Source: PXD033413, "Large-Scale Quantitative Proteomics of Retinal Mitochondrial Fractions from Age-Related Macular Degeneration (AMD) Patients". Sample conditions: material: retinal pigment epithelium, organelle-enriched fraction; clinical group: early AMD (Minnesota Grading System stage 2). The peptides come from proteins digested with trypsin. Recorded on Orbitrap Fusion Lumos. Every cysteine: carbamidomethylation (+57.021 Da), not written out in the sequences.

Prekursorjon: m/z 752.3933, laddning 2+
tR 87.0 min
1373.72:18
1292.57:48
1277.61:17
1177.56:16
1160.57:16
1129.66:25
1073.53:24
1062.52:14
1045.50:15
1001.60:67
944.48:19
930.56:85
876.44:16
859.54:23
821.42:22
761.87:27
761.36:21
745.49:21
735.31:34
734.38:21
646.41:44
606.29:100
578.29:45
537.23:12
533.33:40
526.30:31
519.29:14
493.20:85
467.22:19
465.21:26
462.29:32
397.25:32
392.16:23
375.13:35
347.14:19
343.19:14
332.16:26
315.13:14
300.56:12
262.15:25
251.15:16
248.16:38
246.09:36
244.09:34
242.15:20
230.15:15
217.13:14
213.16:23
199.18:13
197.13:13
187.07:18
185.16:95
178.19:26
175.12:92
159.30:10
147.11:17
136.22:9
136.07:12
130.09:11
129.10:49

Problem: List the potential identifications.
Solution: MGGEQAANVLATITK
Confidence in the match: confident

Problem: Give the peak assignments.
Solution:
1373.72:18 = ?
1292.57:48 = ?
1277.61:17 = ?
1177.56:16 = ?
1160.57:16 = ?
1129.66:25 = y11
1073.53:24 = ?
1062.52:14 = ?
1045.50:15 = ?
1001.60:67 = y10
944.48:19 = ?
930.56:85 = y9
876.44:16 = ?
859.54:23 = y8
821.42:22 = ?
761.87:27 = ?
761.36:21 = ?
745.49:21 = y7
735.31:34 = ?
734.38:21 = ?
646.41:44 = y6
606.29:100 = ?
578.29:45 = ?
537.23:12 = ?
533.33:40 = y5
526.30:31 = ?
519.29:14 = ?
493.20:85 = ?
467.22:19 = ?
465.21:26 = ?
462.29:32 = y4
397.25:32 = ?
392.16:23 = ?
375.13:35 = b4
347.14:19 = a4
343.19:14 = ?
332.16:26 = ?
315.13:14 = int GEQ
300.56:12 = ?
262.15:25 = ?
251.15:16 = ?
248.16:38 = y2
246.09:36 = b3
244.09:34 = int GGE
242.15:20 = ?
230.15:15 = y2-H2O
217.13:14 = ?
213.16:23 = ?
199.18:13 = ?
197.13:13 = ?
187.07:18 = ?
185.16:95 = ?
178.19:26 = ?
175.12:92 = ?
159.30:10 = ?
147.11:17 = y1
136.22:9 = ?
136.07:12 = ?
130.09:11 = y1-NH3
129.10:49 = y1-H2O

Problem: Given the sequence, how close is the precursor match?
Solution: Taking 752.3954 as the calculated m/z, the error equals -2.8 ppm.

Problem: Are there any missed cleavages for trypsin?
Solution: No missed cleavages.

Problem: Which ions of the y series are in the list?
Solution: y1, y2, y4, y5, y6, y7, y8, y9, y10 and y11.

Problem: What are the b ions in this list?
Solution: b3 and b4.